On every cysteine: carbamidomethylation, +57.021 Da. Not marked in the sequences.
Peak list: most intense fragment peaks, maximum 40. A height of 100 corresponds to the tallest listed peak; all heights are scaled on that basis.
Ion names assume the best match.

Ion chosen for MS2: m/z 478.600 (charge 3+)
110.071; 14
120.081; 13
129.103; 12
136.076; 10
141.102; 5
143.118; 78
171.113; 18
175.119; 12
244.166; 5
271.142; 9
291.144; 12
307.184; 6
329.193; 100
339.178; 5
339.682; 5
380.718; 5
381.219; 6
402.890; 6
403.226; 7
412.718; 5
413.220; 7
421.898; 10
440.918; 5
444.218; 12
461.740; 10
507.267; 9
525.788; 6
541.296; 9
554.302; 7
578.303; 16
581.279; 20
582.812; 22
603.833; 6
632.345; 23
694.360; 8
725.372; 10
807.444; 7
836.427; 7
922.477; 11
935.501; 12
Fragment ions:
  175.119 y1+
  329.193 y3+
  444.218 y4+
  581.279 y5+
  291.144 y5++
  694.360 y6+
  807.444 y7+
  922.477 y8+
  461.740 y8++
  582.812 y9++
  632.345 y10++
  421.898 y10+++
  171.113 b2+
  143.118 a2+
  110.071 H immonium
Candidates:
1. GIVK(+114.04)DIIHDPGR - near certain, 99%
Mods: a diglycine remnant of ubiquitin on K4
Elemental formula: C62H104N20O19
Share of listed intensity explained: 65%
Bonds covered: 9 of 11
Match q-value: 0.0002
Protein match: Large ribosomal subunit protein uL2 (RPL8, P62917)
Protein positions: 43-54
Protein's organism: Homo sapiens
Observed mass: 1432.778 Da

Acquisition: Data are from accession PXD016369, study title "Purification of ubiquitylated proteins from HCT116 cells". The analysed material came from Homo sapiens. Sample details: strain: HCT116; material: cells; health: colon carcinoma; treatment: untreated; dose: 0 M; time: 0 min; extract: di-Gly peptide enrichment of TUBE-captured ubiquitylated proteins. Proteins were cut into peptides with trypsin. Note that the instrument was Q Exactive.